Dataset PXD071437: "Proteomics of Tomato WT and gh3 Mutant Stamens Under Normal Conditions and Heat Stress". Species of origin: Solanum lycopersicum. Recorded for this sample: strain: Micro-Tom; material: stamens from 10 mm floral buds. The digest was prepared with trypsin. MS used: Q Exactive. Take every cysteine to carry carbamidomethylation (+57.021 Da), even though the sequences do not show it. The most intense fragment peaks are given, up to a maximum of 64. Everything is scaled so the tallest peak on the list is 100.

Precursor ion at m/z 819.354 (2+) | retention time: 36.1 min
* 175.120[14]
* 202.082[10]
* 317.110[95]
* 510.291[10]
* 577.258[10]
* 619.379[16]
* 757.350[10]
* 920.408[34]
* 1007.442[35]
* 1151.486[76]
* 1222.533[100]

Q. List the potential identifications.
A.
1. SNDVAGSSYSSAYSSR - very strong, 99%

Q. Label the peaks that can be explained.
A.
ion	m/z
y1	175.120
b2	202.082
b3	317.110
y7	757.350
y8	920.408
y9	1007.442
y11	1151.486
y12	1222.533

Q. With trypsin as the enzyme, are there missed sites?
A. None present.

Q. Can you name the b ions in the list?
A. b2 and b3.